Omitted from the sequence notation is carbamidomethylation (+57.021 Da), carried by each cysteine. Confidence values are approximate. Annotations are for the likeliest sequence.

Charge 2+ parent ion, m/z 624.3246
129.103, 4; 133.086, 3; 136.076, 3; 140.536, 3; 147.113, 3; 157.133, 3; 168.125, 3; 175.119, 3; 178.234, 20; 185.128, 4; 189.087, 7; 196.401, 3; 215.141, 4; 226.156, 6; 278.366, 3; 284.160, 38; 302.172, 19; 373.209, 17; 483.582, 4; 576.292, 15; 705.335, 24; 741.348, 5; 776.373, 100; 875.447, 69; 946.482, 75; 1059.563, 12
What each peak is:
mz,ion
175.12,y1 +R
576.29,y4 +QCL
705.34,y5 +E
776.37,y6 +A
875.45,y7 +V
946.48,y8 +A
1059.56,y9 +L
189.09,b2 +ST
302.17,b3 +L
373.21,b4 +A
284.16,b3-H2O
157.13,int LA-CO
185.13,int LA
215.14,int TL
Top candidate: STLAVAEQCLR (99%)
Modifications: only the fixed ones | Molecular formula: C51H90N16O18S | Error: +0.5 ppm | Explained intensity: 87% | Backbone bonds with an ion: 7 of 10 | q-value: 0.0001 | Neutral mass: 1246.635 Da

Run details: Species in the dataset: Spodoptera frugiperda and Trichoplusia ni. Proteins were proteolysed with trypsin. Fragments with a clear isotope pattern were recalculated as singly charged ions.